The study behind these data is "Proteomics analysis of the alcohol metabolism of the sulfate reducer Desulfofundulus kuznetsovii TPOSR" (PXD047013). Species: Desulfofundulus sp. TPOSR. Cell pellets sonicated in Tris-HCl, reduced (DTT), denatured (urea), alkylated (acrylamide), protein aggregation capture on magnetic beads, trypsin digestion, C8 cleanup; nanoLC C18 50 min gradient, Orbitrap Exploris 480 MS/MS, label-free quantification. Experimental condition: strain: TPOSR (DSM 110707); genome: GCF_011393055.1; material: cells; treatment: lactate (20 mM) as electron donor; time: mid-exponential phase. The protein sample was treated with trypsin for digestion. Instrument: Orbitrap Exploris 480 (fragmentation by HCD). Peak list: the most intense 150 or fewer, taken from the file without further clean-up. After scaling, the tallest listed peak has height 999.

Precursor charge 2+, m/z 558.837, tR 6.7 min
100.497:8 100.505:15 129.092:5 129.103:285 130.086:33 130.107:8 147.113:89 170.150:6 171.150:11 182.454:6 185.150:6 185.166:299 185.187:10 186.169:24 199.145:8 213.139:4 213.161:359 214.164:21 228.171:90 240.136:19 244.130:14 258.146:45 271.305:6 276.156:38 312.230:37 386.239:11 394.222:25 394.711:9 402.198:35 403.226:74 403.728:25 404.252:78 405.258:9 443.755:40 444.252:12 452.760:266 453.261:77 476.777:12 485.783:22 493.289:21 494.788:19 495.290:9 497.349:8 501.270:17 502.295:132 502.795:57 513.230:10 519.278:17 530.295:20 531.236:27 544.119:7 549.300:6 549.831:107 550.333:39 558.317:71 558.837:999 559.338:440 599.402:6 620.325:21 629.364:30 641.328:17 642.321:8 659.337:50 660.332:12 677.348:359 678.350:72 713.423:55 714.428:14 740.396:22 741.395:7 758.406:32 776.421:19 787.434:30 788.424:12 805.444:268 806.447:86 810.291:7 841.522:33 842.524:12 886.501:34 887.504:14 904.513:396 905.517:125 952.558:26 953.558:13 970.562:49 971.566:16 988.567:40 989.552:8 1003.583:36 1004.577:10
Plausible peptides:
1) IVVKGTDKEK | firm, 99%
Modified residues: none
Formula: C49H89N13O16
Theoretical neutral mass: 1115.6550 Da
Backbone bonds with an ion: 9 of 9
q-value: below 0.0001
Protein: Large ribosomal subunit protein uL6 (rplF, A0A1M6G997)
Position in protein: 132-141
Neutral mass: 1115.659 Da
Order taken from the database: none
Peak labels: 129.103 y1-H2O, 130.086 y1-NH3, 130.107 y1-H2O isotope, 147.113 y1, 171.150 VV-CO internal, 185.166 a2, 186.169 a2 isotope, 199.145 VV internal, 213.161 b2, 214.164 b2 isotope, 228.171 VK internal, 244.130 DK internal, 258.146 y2-H2O, 276.156 y2, 312.230 b3, 386.239 y3-H2O, 394.222 y7-H2O²⁺, 394.711 y7-NH3²⁺, 402.198 KGTD internal, 403.226 y7²⁺, 403.728 y7²⁺ isotope, 404.252 y3, 405.258 y3 isotope, 443.755 y8-H2O²⁺, 452.760 y8²⁺, 453.261 y8²⁺ isotope, 476.777 b9-H2O²⁺, 485.783 b9²⁺, 493.289 y9-H2O²⁺, 497.349 b5, 501.270 y4-H2O, 502.295 y9²⁺, 502.795 y9²⁺ isotope, 519.278 y4, 549.831 prec-H2O²⁺, 550.333 prec-H2O²⁺ isotope, 558.837 prec²⁺, 559.338 prec²⁺ isotope, 620.325 y5, 659.337 y6-H2O, 677.348 y6, 678.350 y6 isotope, 713.423 b7, 714.428 b7 isotope, 787.434 y7-H2O, 788.424 y7-NH3, 805.444 y7, 806.447 y7 isotope, 841.522 b8, 842.524 b8 isotope, 886.501 y8-H2O, 887.504 y8-H2O isotope, 904.513 y8, 905.517 y8 isotope, 952.558 b9-H2O, 953.558 b9-H2O isotope, 970.562 b9, 971.566 b9 isotope, 1003.583 y9, 1004.577 y9 isotope